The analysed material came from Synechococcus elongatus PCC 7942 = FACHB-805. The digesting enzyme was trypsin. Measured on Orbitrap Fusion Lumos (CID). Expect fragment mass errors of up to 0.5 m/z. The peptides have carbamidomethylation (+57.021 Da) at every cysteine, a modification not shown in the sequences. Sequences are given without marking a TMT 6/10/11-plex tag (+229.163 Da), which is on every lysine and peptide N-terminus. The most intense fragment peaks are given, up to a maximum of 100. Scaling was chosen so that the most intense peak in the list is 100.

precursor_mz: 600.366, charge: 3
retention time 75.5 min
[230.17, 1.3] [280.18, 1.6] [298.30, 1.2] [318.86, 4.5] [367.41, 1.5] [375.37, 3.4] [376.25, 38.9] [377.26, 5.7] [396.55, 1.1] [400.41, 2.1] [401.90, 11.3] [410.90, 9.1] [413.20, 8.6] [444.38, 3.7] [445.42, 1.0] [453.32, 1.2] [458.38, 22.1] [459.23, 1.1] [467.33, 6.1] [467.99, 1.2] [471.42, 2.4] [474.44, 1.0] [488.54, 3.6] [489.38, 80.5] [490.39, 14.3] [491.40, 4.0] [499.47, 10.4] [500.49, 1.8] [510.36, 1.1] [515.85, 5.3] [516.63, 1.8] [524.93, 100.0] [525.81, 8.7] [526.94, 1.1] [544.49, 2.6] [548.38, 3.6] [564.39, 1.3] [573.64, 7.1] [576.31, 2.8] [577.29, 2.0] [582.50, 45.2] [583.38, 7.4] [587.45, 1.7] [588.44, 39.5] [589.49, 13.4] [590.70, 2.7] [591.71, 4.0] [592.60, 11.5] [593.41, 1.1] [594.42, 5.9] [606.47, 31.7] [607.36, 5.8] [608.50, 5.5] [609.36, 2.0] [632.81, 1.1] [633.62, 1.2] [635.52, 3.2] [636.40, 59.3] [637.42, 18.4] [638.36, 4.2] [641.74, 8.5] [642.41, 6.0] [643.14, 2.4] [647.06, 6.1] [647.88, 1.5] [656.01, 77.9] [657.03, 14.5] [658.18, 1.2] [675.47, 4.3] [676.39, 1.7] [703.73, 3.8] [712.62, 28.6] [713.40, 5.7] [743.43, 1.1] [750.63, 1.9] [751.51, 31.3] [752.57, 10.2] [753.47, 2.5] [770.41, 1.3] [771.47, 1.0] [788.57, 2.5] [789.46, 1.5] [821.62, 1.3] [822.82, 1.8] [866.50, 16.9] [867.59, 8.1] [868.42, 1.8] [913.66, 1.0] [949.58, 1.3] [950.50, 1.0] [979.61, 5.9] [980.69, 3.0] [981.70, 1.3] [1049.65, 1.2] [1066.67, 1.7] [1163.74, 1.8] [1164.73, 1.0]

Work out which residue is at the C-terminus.
K, lysine.

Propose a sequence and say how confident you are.
GLVHPSLDYVLK
Estimated confidence: 0.99

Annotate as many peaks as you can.
318.86  b4(2+)
376.25  y1
377.26  y1 iso1
400.41  b2
401.90  b6-18(2+)
410.90  b6(2+)
458.38  b7-18(2+)
489.38  y2
515.85  b8-18(2+)
524.93  b8(2+)
582.50  y8(2+)
588.44  y3
589.49  y3 iso1
606.47  b9(2+)
636.40  b4
637.42  b4 iso1
656.01  b10(2+)
712.62  b11(2+)
751.51  y4
752.57  y4 iso1
866.50  y5
867.59  y5 iso1
979.61  y6
980.69  y6 iso1

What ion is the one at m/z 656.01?
Peak at m/z 656.01, assigned b10(2+): the first 10 residues (GLVHPSLDYV), charge 2+.

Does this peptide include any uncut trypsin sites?
No.